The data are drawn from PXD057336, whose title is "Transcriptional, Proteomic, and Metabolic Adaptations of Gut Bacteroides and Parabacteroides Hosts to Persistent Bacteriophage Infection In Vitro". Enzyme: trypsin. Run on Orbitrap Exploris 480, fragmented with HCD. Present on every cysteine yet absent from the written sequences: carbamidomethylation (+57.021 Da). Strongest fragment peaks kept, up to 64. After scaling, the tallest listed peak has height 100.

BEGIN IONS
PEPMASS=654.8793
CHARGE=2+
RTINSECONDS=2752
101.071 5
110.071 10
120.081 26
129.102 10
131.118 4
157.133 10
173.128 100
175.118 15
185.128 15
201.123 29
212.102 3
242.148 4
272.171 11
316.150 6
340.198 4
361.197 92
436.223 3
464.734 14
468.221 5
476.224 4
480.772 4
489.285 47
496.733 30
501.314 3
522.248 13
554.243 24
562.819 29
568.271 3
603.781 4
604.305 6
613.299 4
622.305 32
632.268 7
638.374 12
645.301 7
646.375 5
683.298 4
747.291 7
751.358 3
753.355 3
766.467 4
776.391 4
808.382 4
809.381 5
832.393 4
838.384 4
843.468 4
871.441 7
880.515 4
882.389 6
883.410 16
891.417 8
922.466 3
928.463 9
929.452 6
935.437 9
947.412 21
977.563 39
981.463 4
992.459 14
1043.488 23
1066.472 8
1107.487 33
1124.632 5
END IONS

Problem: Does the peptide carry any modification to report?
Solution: No modification to report.

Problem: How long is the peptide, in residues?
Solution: 11 amino acid residues.

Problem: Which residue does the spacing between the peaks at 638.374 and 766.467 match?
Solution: Here the gap is 128.093, a match for lysine (K) with its residue mass of 128.095.

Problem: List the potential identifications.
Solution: ALFPNKHNVLR
Confidence: secure, 99%

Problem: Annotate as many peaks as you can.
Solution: imm H = 110.071 | imm F = 120.081 | a2 = 157.133 | y1 = 175.118 | b2 = 185.128 | internal PNK = 340.198 | y8-NH3²⁺ = 480.772 | y8²⁺ = 489.285 | y4 = 501.314 | y9²⁺ = 562.819 | y5 = 638.374 | y6 = 766.467 | y7 = 880.515 | y8 = 977.563 | y9 = 1124.632

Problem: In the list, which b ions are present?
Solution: b2.

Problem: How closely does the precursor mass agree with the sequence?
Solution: With a calculated m/z of 654.8804, the error comes to -1.7 ppm.

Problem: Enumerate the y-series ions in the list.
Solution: y1, y4, y5, y6, y7, y8 and y9.